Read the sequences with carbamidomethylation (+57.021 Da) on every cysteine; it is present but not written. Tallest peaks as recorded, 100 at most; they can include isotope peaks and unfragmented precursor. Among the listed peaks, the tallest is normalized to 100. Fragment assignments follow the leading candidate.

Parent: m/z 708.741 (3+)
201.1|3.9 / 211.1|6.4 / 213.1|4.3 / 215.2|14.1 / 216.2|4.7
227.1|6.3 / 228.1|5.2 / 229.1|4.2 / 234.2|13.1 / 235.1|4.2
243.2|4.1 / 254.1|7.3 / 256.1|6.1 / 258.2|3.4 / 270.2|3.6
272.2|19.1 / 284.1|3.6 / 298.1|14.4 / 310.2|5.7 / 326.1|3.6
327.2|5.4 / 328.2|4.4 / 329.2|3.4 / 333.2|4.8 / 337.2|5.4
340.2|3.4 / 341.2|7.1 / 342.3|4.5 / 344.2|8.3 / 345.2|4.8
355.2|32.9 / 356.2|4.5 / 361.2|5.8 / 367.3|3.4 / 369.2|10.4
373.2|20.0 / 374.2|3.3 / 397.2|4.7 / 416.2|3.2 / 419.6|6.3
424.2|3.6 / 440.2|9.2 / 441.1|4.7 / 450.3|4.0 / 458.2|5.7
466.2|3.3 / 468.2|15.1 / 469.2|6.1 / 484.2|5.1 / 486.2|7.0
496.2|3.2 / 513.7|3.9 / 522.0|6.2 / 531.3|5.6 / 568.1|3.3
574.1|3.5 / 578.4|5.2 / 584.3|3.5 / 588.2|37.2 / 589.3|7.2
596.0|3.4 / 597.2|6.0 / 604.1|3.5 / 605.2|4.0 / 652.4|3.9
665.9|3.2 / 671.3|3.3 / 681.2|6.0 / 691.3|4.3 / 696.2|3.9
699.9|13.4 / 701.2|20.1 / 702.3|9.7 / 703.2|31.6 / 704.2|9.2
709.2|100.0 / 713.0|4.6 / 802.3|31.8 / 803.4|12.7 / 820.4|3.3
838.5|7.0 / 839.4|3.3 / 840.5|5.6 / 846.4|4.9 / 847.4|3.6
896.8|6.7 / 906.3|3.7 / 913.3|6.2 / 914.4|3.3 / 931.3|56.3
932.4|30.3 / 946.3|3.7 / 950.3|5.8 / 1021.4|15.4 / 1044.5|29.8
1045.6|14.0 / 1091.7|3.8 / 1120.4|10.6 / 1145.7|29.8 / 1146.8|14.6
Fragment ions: 234.2 -> y2 | 333.2 -> y3 | 701.2 -> y7 | 838.5 -> y8 | 284.1 -> b3 | 341.2 -> b4 | 584.3 -> b6 | 846.4 -> b8 | 896.8 -> b17^2 | 946.3 -> b18^2 | 578.4 -> b11-18^2 | 256.1 -> a3 | 702.3 -> y7+i | 839.4 -> y8+i
Rank 1: LGLGKDDFITLIHPSAIVSK - 0.99
Explained intensity: 10% | Bonds covered: 8 of 19 | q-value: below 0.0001 | Protein match: UDP-N-acetylbacillosamine N-acetyltransferase (epsM, P71063) | Residues: 82-101 | Order taken from the database: L1-L3, K5-D6, D7-F8, I9-I12, P14-I17, S19-K20

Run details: The material is from Bacillus subtilis subsp. subtilis NCIB 3610 = ATCC 6051 = DSM 10. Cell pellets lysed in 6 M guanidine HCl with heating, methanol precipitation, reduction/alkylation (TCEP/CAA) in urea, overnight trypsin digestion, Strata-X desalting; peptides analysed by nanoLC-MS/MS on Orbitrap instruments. Sample conditions: strain: NCIB 3610; material: pellicle biofilm cells; time: 28 h. Proteolytic enzyme: trypsin. MS2 fragmentation method: HCD. Low-resolution MS/MS; allow 0.5 m/z on fragment masses.